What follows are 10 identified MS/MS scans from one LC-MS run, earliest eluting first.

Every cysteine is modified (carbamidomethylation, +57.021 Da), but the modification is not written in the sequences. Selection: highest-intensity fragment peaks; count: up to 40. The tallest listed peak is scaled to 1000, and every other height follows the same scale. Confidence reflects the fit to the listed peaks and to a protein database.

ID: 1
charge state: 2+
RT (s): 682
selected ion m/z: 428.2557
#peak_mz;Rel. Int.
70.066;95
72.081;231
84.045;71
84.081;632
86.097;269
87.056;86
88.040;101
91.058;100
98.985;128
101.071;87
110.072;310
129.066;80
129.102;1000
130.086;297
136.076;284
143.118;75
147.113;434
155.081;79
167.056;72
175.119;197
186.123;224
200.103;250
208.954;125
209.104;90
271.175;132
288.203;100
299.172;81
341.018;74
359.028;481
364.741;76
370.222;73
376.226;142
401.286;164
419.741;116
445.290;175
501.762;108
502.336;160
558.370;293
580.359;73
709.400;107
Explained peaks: y1 = 147.113 | b3 = 370.222 | b5 = 580.359 | b6 = 709.400 | y1-H2O = 129.102 | y1-NH3 = 130.086 | a1 = 87.056 | a2 = 186.123 | parent-NH3++ = 419.741 | Imm-P = 70.066 | Imm-V = 72.081 | Imm-E-H2O = 84.045 | Imm-K-NH3 = 84.081 | Imm-L/I = 86.097
Peptide: NVRPLEK
Est. probability: 0.90
Competing matches: nothing close
Chemical formula: C37H66N12O11

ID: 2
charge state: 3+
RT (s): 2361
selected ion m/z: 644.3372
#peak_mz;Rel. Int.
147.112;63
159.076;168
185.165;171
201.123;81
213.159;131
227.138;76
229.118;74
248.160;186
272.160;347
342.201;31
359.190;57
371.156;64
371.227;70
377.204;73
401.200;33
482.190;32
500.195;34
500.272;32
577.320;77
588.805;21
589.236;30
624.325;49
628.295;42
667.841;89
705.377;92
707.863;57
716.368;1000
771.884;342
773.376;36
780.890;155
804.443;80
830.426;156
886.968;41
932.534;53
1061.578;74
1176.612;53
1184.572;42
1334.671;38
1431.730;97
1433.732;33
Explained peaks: y1 = 147.112 | y2 = 248.160 | y3 = 377.204 | y5 = 577.320 | y6 = 705.377 | y7 = 804.443 | y8 = 932.534 | y9 = 1061.578 | y10 = 1176.612 | y10++ = 588.805 | y11++ = 624.325 | y12 = 1334.671 | y12++ = 667.841 | y13 = 1431.730 | y13++ = 716.368 | y14++ = 780.890 | y15++ = 830.426 | y16++ = 886.968 | b2 = 159.076 | b3 = 272.160 | b4 = 371.227 | b5 = 500.272 | y3-H2O = 359.190 | y13-NH3++ = 707.863 | y14-H2O++ = 771.884 | int IV-CO = 185.165 | int SI = 201.123 | int IV = 213.159 | int VE = 229.118 | int IVE = 342.201 | int PSAD = 371.156 | int PSADE = 500.195 | int PSADEK = 628.295
Peptide: SAIVEPSADEKVQSIETK
Est. probability: 0.99
Competing matches: nothing close
Chemical formula: C82H139N21O32

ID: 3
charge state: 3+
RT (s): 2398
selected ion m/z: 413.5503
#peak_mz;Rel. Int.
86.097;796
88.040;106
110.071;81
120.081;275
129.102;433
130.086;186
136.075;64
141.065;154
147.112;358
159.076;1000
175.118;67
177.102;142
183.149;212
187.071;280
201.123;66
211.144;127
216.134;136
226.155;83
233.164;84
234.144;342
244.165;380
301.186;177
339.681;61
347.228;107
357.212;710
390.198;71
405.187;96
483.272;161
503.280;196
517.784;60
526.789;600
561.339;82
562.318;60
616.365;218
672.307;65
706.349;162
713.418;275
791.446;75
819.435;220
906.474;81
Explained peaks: y1 = 147.112 | y2 = 234.144 | y3 = 347.228 | y8++ = 483.272 | y9++ = 526.789 | b2 = 187.071 | y1-H2O = 129.102 | y1-NH3 = 130.086 | y2-H2O = 216.134 | y9-H2O++ = 517.784 | a1 = 88.040 | a2 = 159.076 | int LS = 201.123 | Imm-L/I = 86.097 | Imm-F = 120.081
Peptide: DASSDRFILSK
Est. probability: 0.99
Competing matches: nothing close
Chemical formula: C53H87N15O19

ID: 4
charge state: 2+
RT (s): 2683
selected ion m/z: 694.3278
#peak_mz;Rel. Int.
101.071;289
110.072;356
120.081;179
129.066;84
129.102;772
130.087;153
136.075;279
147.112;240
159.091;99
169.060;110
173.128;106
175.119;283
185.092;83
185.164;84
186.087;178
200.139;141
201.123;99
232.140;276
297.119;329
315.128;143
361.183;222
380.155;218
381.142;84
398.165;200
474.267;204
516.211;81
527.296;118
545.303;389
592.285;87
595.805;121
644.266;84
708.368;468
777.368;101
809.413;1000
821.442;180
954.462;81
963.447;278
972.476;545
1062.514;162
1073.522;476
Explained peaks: y1 = 175.119 | y2 = 232.140 | y3 = 361.183 | y4 = 474.267 | y5 = 545.303 | y6 = 708.368 | y7 = 809.413 | y8 = 972.476 | y9 = 1073.522 | b3 = 315.128 | y5-H2O = 527.296 | y8-H2O = 954.462 | y10-H2O++ = 592.285 | b2-H2O = 169.060 | b3-H2O = 297.119 | b4-H2O = 398.165 | int GQ = 186.087 | Imm-Q = 101.071 | Imm-Y = 136.075
Peptide: EGQTYTYALEGR
Est. probability: 0.99
Competing matches: nothing close
Chemical formula: C60H90N16O22

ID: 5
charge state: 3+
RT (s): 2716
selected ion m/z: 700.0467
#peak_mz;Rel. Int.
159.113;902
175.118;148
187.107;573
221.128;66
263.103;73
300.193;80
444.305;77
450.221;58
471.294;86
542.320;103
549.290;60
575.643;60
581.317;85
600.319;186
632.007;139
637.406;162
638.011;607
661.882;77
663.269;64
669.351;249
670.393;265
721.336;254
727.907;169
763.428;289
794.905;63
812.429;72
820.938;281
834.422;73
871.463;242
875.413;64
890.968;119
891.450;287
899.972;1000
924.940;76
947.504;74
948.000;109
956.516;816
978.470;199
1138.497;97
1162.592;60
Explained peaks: y1 = 175.118 | y3 = 444.305 | y10++ = 542.320 | y12++ = 670.393 | y13++ = 727.907 | y14++ = 763.428 | y15++ = 820.938 | y16++ = 871.463 | y17++ = 899.972 | y17+++ = 600.319 | y18++ = 956.516 | y18+++ = 638.011 | b2 = 187.107 | b3 = 300.193 | y12-NH3++ = 661.882 | y15-NH3++ = 812.429 | y17-H2O++ = 890.968 | y18-H2O++ = 947.504 | y18-NH3++ = 948.000 | a2 = 159.113
Peptide: SVLGTDADQKGSLVAPDRLR
Est. probability: 0.99
Competing matches: nothing close
Chemical formula: C88H152N28O31
Likely co-fragmented peptide: FDCSGLGDVDTSK, 2+, precursor 700.80. Ions: b2 = 263.103 | y4 = 450.221 | y5 = 549.290 | y7 = 721.336 | y8 = 834.422 | y10 = 978.470 | y11 = 1138.497

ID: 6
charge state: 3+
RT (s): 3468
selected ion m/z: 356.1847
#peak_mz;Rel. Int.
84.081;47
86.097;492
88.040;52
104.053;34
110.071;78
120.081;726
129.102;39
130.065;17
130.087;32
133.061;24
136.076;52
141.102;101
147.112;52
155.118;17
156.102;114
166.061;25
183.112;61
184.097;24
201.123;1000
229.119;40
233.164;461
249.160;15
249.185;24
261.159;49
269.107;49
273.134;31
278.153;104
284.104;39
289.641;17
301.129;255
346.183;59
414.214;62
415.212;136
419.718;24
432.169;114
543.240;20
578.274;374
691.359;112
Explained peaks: y1 = 147.112 | y2 = 278.153 | y3 = 415.212 | y4 = 578.274 | y4++ = 289.641 | y5 = 691.359 | y5++ = 346.183 | y6++ = 419.718 | b2 = 229.119 | y1-H2O = 129.102 | y1-NH3 = 130.087 | a1 = 88.040 | a2 = 201.123 | int IF-CO = 233.164 | int IF = 261.159 | int HM = 269.107 | int YH-CO = 273.134 | int YH = 301.129 | int IYH = 414.214 | int YHM = 432.169 | Imm-K-NH3 = 84.081 | Imm-L/I = 86.097 | Imm-M = 104.053 | Imm-H = 110.071 | Imm-F = 120.081 | Imm-Y = 136.076
Peptide: DIFIYHMK
Est. probability: 0.99
Competing matches: nothing close
Chemical formula: C51H75N11O12S

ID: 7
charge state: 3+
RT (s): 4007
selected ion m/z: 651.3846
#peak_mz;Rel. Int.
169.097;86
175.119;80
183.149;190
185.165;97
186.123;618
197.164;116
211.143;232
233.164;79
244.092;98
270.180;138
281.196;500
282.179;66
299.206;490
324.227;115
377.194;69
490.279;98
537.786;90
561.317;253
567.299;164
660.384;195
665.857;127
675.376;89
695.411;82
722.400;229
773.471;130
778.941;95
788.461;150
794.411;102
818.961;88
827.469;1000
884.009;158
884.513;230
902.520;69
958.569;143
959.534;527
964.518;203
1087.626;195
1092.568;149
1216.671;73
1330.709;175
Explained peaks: y1 = 175.119 | y3 = 377.194 | y4 = 490.279 | y5 = 561.317 | y6 = 660.384 | y7 = 773.471 | y8 = 902.520 | y9 = 959.534 | y10 = 1087.626 | y11 = 1216.671 | y12 = 1330.709 | y12++ = 665.857 | y13++ = 722.400 | y14++ = 778.941 | y15++ = 827.469 | y16++ = 884.009 | b2 = 186.123 | b3 = 299.206 | y15-NH3++ = 818.961 | b2-NH3 = 169.097 | b3-H2O = 281.196 | b3-NH3 = 282.179 | int LP-CO = 183.149 | int LP = 211.143 | int NE = 244.092 | int LPI = 324.227 | int PIINEK = 695.411 | y16++ iso1 = 884.513
Peptide: GKLPIINEKGELVALMAR
Est. probability: 0.99
Competing matches: nothing close
Chemical formula: C87H154N24O24S

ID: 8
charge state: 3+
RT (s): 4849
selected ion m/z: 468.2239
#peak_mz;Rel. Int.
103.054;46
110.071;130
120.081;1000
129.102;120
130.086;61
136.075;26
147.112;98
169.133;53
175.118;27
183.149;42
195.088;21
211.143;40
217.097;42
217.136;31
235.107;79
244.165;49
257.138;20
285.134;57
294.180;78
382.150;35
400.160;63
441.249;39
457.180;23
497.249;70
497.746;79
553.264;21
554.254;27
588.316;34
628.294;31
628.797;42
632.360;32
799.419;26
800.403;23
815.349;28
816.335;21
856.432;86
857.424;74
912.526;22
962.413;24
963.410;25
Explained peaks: y1 = 147.112 | y2 = 294.180 | y3 = 441.249 | y4 = 588.316 | y6 = 799.419 | y7 = 856.432 | y8++ = 497.249 | y10++ = 628.294 | b7 = 815.349 | b8 = 962.413 | y1-H2O = 129.102 | y1-NH3 = 130.086 | a2 = 235.107 | int HG = 195.088 | int FH-CO = 257.138 | int FH = 285.134 | int DFH = 400.160 | int DFHG = 457.180 | Imm-H = 110.071 | Imm-F = 120.081 | y8++ iso1 = 497.746 | y10++ iso1 = 628.797 | b8 iso1 = 963.410
Peptide: FDFHGPNFFFK
Est. probability: 0.99
Competing matches: nothing close
Chemical formula: C72H87N15O15

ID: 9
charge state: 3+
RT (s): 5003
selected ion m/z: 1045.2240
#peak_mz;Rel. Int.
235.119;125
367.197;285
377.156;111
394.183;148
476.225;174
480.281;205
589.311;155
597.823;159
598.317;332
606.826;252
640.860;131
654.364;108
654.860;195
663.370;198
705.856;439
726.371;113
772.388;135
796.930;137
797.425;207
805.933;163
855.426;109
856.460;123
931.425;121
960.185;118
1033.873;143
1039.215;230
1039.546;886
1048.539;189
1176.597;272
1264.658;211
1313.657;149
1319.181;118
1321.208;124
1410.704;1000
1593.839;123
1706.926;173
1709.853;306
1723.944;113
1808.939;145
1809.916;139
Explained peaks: y3 = 367.197 | y4 = 480.281 | y6 = 772.388 | y8 = 1048.539 | y9 = 1176.597 | y10 = 1313.657 | y11 = 1410.704 | y11++ = 705.856 | y14 = 1709.853 | y14++ = 855.426 | y15 = 1808.939 | y21++ = 1264.658 | y22++ = 1321.208 | b3 = 394.183 | b10++ = 606.826 | b11++ = 663.370 | b14++ = 805.933 | b15 = 1723.944 | b3-NH3 = 377.156 | b4-NH3 = 476.225 | b5-NH3 = 589.311 | b6-NH3 = 726.371 | b10-H2O++ = 597.823 | b10-NH3++ = 598.317 | b11-H2O++ = 654.364 | b11-NH3++ = 654.860 | b14-NH3 = 1593.839 | b14-H2O++ = 796.930 | b14-NH3++ = 797.425 | b15-NH3 = 1706.926 | b22-NH3++ = 1319.181 | parent-H2O+++ = 1039.215 | parent-NH3+++ = 1039.546 | int PH = 235.119
Peptide: QQHVIHLLENIVGELPHQYLYEIGYK
Est. probability: 0.99
Competing matches: nothing close
Chemical formula: C146H221N37O40

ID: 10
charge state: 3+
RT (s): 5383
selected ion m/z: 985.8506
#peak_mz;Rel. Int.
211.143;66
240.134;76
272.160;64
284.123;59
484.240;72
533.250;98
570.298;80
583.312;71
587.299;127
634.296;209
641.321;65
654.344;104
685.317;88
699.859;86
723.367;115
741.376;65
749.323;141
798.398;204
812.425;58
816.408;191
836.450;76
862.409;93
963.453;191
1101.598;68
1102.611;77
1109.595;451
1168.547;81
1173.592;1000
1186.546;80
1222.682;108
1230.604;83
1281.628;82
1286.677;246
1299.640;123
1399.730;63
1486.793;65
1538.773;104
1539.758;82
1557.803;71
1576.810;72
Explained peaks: y4 = 533.250 | y5 = 634.296 | y6 = 749.323 | y7 = 862.409 | y8 = 963.453 | y10 = 1173.592 | y10++ = 587.299 | y11 = 1286.677 | y13 = 1486.793 | b3 = 272.160 | b9 = 816.408 | b13 = 1186.546 | b14 = 1299.640 | y5-CH4SO = 570.298 | y10-CH4SO = 1109.595 | y11-CH4SO = 1222.682 | b5-H2O = 484.240 | b8-H2O = 685.317 | b9-H2O = 798.398 | b13-H2O = 1168.547 | b14-H2O = 1281.628 | b17-H2O = 1538.773 | int LP = 211.143 | int PAD = 284.123 | int PADSLV = 583.312
Peptide: SLATEGSGLPADSLVASILPITLDTPM[Oxidation]NR
Est. probability: 0.90
Competing matches: nothing close
Chemical formula: C127H215N33O45S

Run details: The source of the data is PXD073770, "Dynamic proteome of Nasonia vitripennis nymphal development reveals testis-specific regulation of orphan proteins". Source organism: Nasonia vitripennis. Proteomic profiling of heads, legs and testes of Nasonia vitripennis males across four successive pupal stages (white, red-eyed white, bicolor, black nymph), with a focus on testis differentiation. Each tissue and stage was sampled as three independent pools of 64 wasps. Tissues crushed in liquid nitrogen, lysed in PBS with 0.1% SDS and protease inhibitors; 15 µg short-run SDS-PAGE, single band in-gel reduced, alkylated, trypsin-digested; label-free nanoLC-MS/MS on Q Exactive HF. Digest: trypsin. Spectra were acquired on Q Exactive HF.